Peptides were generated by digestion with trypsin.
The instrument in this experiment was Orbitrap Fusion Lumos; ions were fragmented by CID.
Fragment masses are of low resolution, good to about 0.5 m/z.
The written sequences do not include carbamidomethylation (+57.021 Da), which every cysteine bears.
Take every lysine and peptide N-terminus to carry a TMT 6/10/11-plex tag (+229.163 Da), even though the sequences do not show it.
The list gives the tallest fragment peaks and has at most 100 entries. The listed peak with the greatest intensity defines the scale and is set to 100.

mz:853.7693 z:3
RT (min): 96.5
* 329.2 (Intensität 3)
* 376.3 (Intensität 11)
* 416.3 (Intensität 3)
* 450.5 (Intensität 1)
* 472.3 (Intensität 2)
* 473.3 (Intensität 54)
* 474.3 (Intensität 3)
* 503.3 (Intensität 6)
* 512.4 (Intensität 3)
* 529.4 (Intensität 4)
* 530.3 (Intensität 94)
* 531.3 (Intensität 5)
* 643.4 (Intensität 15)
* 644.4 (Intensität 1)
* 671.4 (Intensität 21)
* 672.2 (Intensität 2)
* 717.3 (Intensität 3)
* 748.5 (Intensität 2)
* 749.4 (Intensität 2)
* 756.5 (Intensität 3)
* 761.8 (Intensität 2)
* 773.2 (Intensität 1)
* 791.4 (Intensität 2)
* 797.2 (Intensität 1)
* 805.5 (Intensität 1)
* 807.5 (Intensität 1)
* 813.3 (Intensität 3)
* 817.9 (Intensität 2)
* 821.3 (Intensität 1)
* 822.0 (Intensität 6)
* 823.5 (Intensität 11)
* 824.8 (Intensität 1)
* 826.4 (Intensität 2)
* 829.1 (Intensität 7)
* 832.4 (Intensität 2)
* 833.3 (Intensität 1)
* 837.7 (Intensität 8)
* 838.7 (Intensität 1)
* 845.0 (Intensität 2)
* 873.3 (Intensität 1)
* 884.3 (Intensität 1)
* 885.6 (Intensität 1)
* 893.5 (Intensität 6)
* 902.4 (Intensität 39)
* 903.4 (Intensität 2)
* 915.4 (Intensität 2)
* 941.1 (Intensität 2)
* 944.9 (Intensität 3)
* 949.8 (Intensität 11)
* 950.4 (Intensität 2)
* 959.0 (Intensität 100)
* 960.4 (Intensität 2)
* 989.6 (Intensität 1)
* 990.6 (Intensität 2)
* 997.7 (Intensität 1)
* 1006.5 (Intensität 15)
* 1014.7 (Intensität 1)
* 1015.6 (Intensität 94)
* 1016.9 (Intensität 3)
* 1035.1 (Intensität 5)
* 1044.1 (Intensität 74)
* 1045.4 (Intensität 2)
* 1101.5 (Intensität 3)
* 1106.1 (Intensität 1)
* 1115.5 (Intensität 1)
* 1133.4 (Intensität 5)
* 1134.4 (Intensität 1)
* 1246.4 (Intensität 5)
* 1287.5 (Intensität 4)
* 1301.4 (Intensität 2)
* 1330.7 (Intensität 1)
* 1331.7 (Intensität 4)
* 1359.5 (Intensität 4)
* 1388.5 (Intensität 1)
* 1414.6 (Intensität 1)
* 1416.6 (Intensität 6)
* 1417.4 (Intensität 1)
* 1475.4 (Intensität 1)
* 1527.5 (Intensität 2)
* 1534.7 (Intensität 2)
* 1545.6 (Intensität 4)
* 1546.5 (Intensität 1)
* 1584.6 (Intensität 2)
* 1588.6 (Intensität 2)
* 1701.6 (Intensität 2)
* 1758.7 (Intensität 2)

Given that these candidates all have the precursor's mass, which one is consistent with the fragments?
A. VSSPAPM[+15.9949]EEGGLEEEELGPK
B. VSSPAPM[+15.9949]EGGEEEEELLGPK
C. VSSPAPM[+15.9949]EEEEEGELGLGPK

(B)

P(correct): 99%
Marked peaks:
b1	329.2
y1	376.3
b2	416.3
y2	473.3
y2 13C	474.3
b3	503.3
y3-H2O	512.4
y3	530.3
y3 13C	531.3
y4	643.4
y4 13C	644.4
b5	671.4
b5 13C	672.2
y5	756.5
b14 2+	837.7
b15-H2O 2+	893.5
b15 2+	902.4
b7	915.4
y15 2+	944.9
b16-H2O 2+	949.8
b16 2+	959.0
b17-H2O 2+	1006.5
b17 2+	1015.6
b18-H2O 2+	1035.1
b18 2+	1044.1
b9	1101.5
b11	1287.5
b12	1416.6
b12 13C	1417.4
b13	1545.6
b13 13C	1546.5